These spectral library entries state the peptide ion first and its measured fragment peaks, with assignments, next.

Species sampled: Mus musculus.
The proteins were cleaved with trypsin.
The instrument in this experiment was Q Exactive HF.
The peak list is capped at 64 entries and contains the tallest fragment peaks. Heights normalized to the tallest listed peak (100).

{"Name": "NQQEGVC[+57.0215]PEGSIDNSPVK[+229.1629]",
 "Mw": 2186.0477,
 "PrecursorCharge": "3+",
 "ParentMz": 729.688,
 "mz": [572.397, 376.275, 475.344, 230.170, 227.102, 243.109, 659.429, 211.502, 132.077, 284.124, 353.145, 387.133, 226.082, 199.108, 133.043, 169.134, 773.471, 371.167, 888.499, 371.157, 369.177, 240.098, 286.702, 230.077, 337.114, 871.472, 756.444, 211.496, 599.268, 241.064, 240.134, 258.090, 354.140, 258.108, 209.056, 483.183, 157.097, 557.231, 315.129, 317.109, 571.393, 256.093, 485.328, 173.128, 513.176, 225.098, 241.082, 351.166, 202.082, 531.186, 505.168, 523.179, 656.299, 213.069, 355.161, 297.119, 298.103, 368.192, 299.098, 167.081, 466.230, 257.124, 336.130, 456.245],
 "abundance": [100.0, 81.6, 39.7, 37.5, 21.0, 20.7, 20.0, 17.5, 17.2, 16.9, 15.2, 13.9, 13.6, 13.6, 13.2, 12.5, 12.2, 11.3, 11.2, 10.0, 9.9, 9.5, 9.4, 8.5, 8.4, 8.0, 7.6, 7.5, 7.4, 7.1, 6.8, 6.3, 6.3, 6.2, 5.9, 5.4, 5.3, 5.2, 5.1, 4.7, 4.6, 4.6, 4.4, 4.4, 4.4, 4.4, 4.3, 4.3, 4.1, 4.1, 4.0, 3.9, 3.9, 3.8, 3.8, 3.8, 3.8, 3.8, 3.8, 3.7, 3.7, 3.7, 3.7, 3.6],
 "ann": ["y(3)", "y(1)", "y(2)", "cleaved tag", "int PE", "b(2)", "y(4)", "", "", "int PEG", "", "int C[+57.0215]PE", "b(2)-NH3", "int PE-CO", "C(cam) immonium", "", "y(5)", "b(3)", "y(6)", "int PEGS", "", "int QE-H2O", "y(3)^2+", "int DN", "", "y(6)-NH3", "y(5)-NH3", "", "int PEGSID", "", "", "int C[+57.0215]P", "b(3)-NH3", "int QE", "", "b(4)-NH3", "int GV", "b(5)", "int QEG", "int DNS", "", "", "", "", "", "b(2)-H2O", "", "", "int NS", "", "", "", "b(6)", "", "", "int QEG-H2O", "", "", "int DNS-H2O", "", "", "int QQ", "", ""]}
Confidence: very strong

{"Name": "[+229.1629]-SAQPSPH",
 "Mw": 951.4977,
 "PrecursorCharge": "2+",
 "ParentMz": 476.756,
 "mz": [516.298, 156.077, 388.239, 235.119, 230.170, 253.130, 488.303, 405.266, 317.202, 672.388, 212.531, 175.119, 360.244, 188.092, 700.383, 173.150, 157.097, 362.260, 175.156, 376.276, 141.102, 459.240, 613.351, 188.160, 459.185, 682.371, 258.653, 167.082, 186.153, 166.061, 304.041, 207.124, 248.181, 515.296, 384.219, 287.203, 273.212, 289.207, 185.092, 185.129, 158.093, 382.022, 362.223, 276.167, 213.124, 499.272, 387.256, 274.129, 209.092, 159.113, 212.526, 388.254, 345.197, 370.229, 301.207, 173.092, 212.139, 670.372, 172.108, 229.167, 138.067, 190.017, 316.218, 414.291],
 "abundance": [100.0, 61.1, 50.7, 47.2, 46.2, 28.0, 20.8, 20.4, 16.7, 13.5, 12.5, 11.9, 10.6, 10.0, 9.4, 8.4, 7.9, 7.6, 7.1, 6.8, 6.6, 6.5, 6.1, 5.9, 5.6, 5.6, 5.5, 5.0, 4.8, 4.7, 4.5, 4.5, 4.5, 4.4, 4.2, 3.7, 3.6, 3.5, 3.5, 3.4, 3.3, 3.3, 3.3, 3.3, 3.3, 3.2, 2.9, 1.9, 1.9, 1.8, 1.8, 1.6, 1.5, 1.5, 1.5, 1.5, 1.4, 1.4, 1.4, 1.4, 1.4, 1.3, 1.3, 1.3],
 "ann": ["b(3)", "y(1)", "b(2)", "y(2)-H2O", "cleaved tag", "y(2)", "a(3)", "", "b(1)", "a(5)", "", "", "a(2)", "", "b(5)", "", "int PS-CO", "", "", "", "", "", "b(4)", "", "", "b(5)-H2O", "", "int PS-H2O", "", "", "", "", "", "", "", "", "", "a(1)", "int PS", "", "", "", "", "", "", "b(3)-NH3", "", "", "", "", "", "", "", "b(2)-H2O", "", "", "", "", "", "", "y(1)-H2O", "", "", ""]}
Confidence: very strong

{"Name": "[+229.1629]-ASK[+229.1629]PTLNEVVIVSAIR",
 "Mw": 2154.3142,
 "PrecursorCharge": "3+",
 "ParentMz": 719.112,
 "mz": [230.170, 650.387, 699.921, 175.119, 749.455, 585.866, 1410.831, 636.390, 359.254, 658.424, 757.493, 472.302, 1099.645, 856.561, 373.252, 514.847, 999.602, 301.207, 528.844, 458.305, 405.266, 545.341, 446.272, 273.212, 985.605, 388.239, 158.093, 271.176, 588.372, 343.161, 376.276, 393.233, 248.181, 506.317, 571.870, 591.378, 188.160, 685.924, 156.113, 185.165, 1841.068, 186.153, 1212.730, 173.150, 213.160, 619.401, 999.101, 429.246, 442.229, 445.297, 585.365, 360.244, 244.093, 928.063, 699.421, 654.346, 745.497, 691.408, 176.160, 288.203, 563.383, 359.240, 560.377, 229.167],
 "abundance": [100.0, 95.2, 58.8, 48.7, 43.9, 40.0, 38.1, 33.6, 29.5, 28.0, 27.4, 26.2, 20.6, 19.8, 18.7, 18.2, 17.5, 17.3, 17.2, 16.2, 15.6, 15.4, 13.0, 12.4, 11.9, 11.6, 11.4, 9.7, 9.6, 9.6, 9.5, 8.9, 8.8, 8.2, 8.0, 8.0, 7.5, 7.0, 6.9, 6.4, 6.4, 6.3, 6.3, 6.1, 6.1, 6.1, 6.0, 5.9, 5.8, 5.8, 5.8, 5.7, 5.6, 5.6, 5.5, 5.5, 5.5, 5.3, 5.3, 5.3, 5.2, 5.2, 5.2, 5.1],
 "ann": ["cleaved tag", "b(8)^2+", "b(9)^2+", "y(1)", "b(10)^2+", "b(7)^2+", "y(13)", "", "", "y(6)", "y(7)", "b(5)^2+", "y(10)", "y(8)", "b(3)^2+", "", "", "b(1)", "b(6)^2+", "", "", "y(5)", "y(4)", "a(1)", "y(9)", "b(2)", "y(1)-NH3", "y(2)-NH3", "", "int NEV", "", "", "", "", "", "", "", "", "", "int VI-CO", "", "", "y(11)", "", "int VI", "", "", "y(4)-NH3", "int NEVV", "int SK[+229.1629]", "", "a(2)", "int NE", "y(15)^2+", "", "int PTLNEV", "b(3)", "b(9)-NH3^2+", "", "y(2)", "", "y(3)", "", ""]}
Confidence: very strong

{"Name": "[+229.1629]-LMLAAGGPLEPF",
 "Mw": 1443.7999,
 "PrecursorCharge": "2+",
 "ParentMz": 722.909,
 "mz": [298.086, 263.139, 353.128, 230.170, 658.416, 843.496, 376.276, 474.295, 587.379, 343.254, 429.126, 489.360, 786.475, 183.149, 120.081, 175.119, 673.480, 729.453, 528.195, 315.259, 602.444, 365.230, 500.200, 229.118, 187.144, 201.123, 136.076, 559.384, 837.447, 901.592, 788.508, 155.082, 709.692, 446.300, 1018.480, 519.240, 1001.455, 211.144, 248.181, 209.092, 248.092, 181.097, 277.118, 690.375, 186.153, 271.905, 254.150, 186.088, 300.156, 185.165, 701.459, 243.134, 158.093, 375.274, 580.001, 166.086, 329.712, 549.951],
 "abundance": [100.0, 78.7, 73.0, 68.6, 60.2, 58.5, 54.8, 51.6, 50.6, 36.4, 33.0, 30.4, 26.8, 25.4, 23.1, 20.6, 19.9, 18.4, 16.6, 14.1, 13.9, 12.0, 11.5, 10.7, 6.6, 6.6, 6.3, 6.2, 6.1, 5.8, 5.7, 5.7, 5.7, 5.4, 5.3, 5.2, 5.2, 4.7, 4.6, 4.6, 4.5, 4.4, 4.1, 4.1, 4.1, 4.1, 4.0, 4.0, 3.8, 3.8, 3.8, 3.7, 3.6, 3.5, 3.5, 3.5, 3.4, 3.4],
 "ann": ["", "y(2)", "", "cleaved tag", "b(4)", "b(7)", "", "b(2)", "b(3)", "b(1)", "", "", "b(6)", "int PL-CO", "F immonium", "", "", "b(5)", "", "a(1)", "", "", "", "", "", "", "", "a(3)", "", "", "", "int GP", "", "a(2)", "", "", "", "int PL", "", "", "", "", "", "", "", "", "", "int AGG", "", "", "a(5)", "int LE", "", "", "", "y(1)", "", ""]}
Confidence: very strong

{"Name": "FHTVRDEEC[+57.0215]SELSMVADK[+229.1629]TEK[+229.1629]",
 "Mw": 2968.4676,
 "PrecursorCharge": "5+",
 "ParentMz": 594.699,
 "mz": [575.347, 230.170, 285.134, 482.315, 376.275, 624.881, 539.829, 686.783, 268.108, 606.366, 695.788, 166.061, 992.562, 505.318, 576.757, 257.139, 690.402, 120.081, 211.371, 587.750, 622.259, 1014.465, 1106.441, 994.571, 631.266, 143.082, 211.365, 203.121, 733.918, 1390.569, 806.500, 507.735, 574.845, 613.250, 386.182, 212.118, 585.762, 623.390, 1288.546, 542.245, 921.525, 544.328, 1078.444, 786.839, 188.160, 578.745, 191.085, 199.072, 1091.630, 1088.429, 219.080, 1243.513, 573.754, 217.082, 136.076, 133.043, 524.321, 248.180, 885.421, 566.341, 977.398, 471.822, 143.118, 516.248],
 "abundance": [100.0, 81.4, 66.8, 48.2, 45.1, 40.0, 30.3, 20.0, 19.6, 15.8, 15.3, 13.2, 13.1, 12.7, 12.6, 12.0, 10.9, 10.6, 10.2, 10.2, 9.9, 9.8, 9.8, 9.5, 9.4, 8.8, 8.6, 8.6, 8.5, 8.5, 8.4, 8.3, 8.0, 8.0, 7.9, 7.4, 7.4, 7.2, 6.7, 6.5, 6.3, 6.1, 6.1, 6.0, 5.9, 5.8, 5.7, 5.6, 5.6, 5.6, 5.6, 5.5, 5.5, 5.5, 5.2, 5.1, 5.1, 5.1, 4.9, 4.8, 4.6, 4.5, 4.5, 4.4],
 "ann": ["y(6)^2+", "cleaved tag", "b(2)", "y(4)^2+", "y(1)", "y(7)^2+", "y(5)^2+", "b(11)-H2O^2+", "", "y(3)", "b(11)^2+", "", "", "y(2)", "", "a(2)", "y(8)^2+", "F immonium", "", "b(9)^2+", "b(10)-H2O^2+", "b(8)", "", "", "b(10)^2+", "", "", "", "y(9)^2+", "b(11)", "", "b(8)^2+", "", "", "b(3)", "", "", "", "", "", "", "int ADK[+229.1629]", "", "b(13)-H2O^2+", "", "b(9)-H2O^2+", "int SM-CO", "int SE-H2O", "", "", "int SM", "b(10)-H2O", "", "int SE", "", "C(cam) immonium", "", "", "b(7)", "y(6)-H2O^2+", "", "", "", ""]}
Confidence: very strong